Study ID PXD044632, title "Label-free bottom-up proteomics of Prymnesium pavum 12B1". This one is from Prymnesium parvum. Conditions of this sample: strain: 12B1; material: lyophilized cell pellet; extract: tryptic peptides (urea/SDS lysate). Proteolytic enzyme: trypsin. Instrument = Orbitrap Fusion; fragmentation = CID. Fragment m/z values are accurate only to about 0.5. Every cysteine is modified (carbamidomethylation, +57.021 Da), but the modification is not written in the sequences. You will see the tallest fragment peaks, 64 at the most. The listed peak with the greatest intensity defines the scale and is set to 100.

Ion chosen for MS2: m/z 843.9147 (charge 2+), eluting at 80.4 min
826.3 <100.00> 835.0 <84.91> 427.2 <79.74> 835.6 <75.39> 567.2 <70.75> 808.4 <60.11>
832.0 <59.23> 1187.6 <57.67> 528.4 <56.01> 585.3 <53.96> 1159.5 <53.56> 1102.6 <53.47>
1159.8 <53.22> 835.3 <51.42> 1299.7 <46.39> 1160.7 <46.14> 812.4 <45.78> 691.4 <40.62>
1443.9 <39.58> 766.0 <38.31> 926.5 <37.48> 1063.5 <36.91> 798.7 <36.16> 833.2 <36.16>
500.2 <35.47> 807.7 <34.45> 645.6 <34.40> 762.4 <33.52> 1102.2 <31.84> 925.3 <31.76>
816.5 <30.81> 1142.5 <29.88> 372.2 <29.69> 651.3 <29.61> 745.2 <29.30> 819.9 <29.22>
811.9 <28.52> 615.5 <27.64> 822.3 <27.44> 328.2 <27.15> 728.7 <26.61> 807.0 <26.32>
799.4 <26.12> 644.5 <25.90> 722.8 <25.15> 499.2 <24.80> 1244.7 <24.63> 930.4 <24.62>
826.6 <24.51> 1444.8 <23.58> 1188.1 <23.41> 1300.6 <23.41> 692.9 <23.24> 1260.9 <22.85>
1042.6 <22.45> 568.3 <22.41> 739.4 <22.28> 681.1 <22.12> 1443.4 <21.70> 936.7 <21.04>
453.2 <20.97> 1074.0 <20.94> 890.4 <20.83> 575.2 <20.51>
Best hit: (+27.99)-AVEVTGPDGAYVQGAPK, high, 85%
Modified residues: formylation on the N-terminus
Mass error: -6.6 ppm
Explained intensity: 30%
Bonds covered: 8 of 16
Source protein: CSD domain-containing protein (AB1Y20_012360, A0AB34IQR9)
Fragment matches:
826.3 <100.00>(?) 835.0 <84.91>(prec-H2O^2+) 427.2 <79.74>(b4) 835.6 <75.39>(?) 567.2 <70.75>(b6-H2O) 808.4 <60.11>(?)
832.0 <59.23>(?) 1187.6 <57.67>(b12) 528.4 <56.01>(b5) 585.3 <53.96>(b6) 1159.5 <53.56>(y12) 1102.6 <53.47>(y11)
1159.8 <53.22>(?) 835.3 <51.42>(?) 1299.7 <46.39>(?) 1160.7 <46.14>(?) 812.4 <45.78>(?) 691.4 <40.62>(?)
1443.9 <39.58>(?) 766.0 <38.31>(?) 926.5 <37.48>(?) 1063.5 <36.91>(?) 798.7 <36.16>(?) 833.2 <36.16>(?)
500.2 <35.47>(y5) 807.7 <34.45>(?) 645.6 <34.40>(?) 762.4 <33.52>(y7) 1102.2 <31.84>(?) 925.3 <31.76>(b10)
816.5 <30.81>(?) 1142.5 <29.88>(?) 372.2 <29.69>(y4) 651.3 <29.61>(?) 745.2 <29.30>(?) 819.9 <29.22>(?)
811.9 <28.52>(?) 615.5 <27.64>(?) 822.3 <27.44>(?) 328.2 <27.15>(b3) 728.7 <26.61>(?) 807.0 <26.32>(?)
799.4 <26.12>(?) 644.5 <25.90>(?) 722.8 <25.15>(?) 499.2 <24.80>(?) 1244.7 <24.63>(?) 930.4 <24.62>(?)
826.6 <24.51>(?) 1444.8 <23.58>(?) 1188.1 <23.41>(?) 1300.6 <23.41>(?) 692.9 <23.24>(?) 1260.9 <22.85>(?)
1042.6 <22.45>(?) 568.3 <22.41>(b6-H2O 13C) 739.4 <22.28>(?) 681.1 <22.12>(?) 1443.4 <21.70>(?) 936.7 <21.04>(?)
453.2 <20.97>(?) 1074.0 <20.94>(?) 890.4 <20.83>(y9) 575.2 <20.51>(?)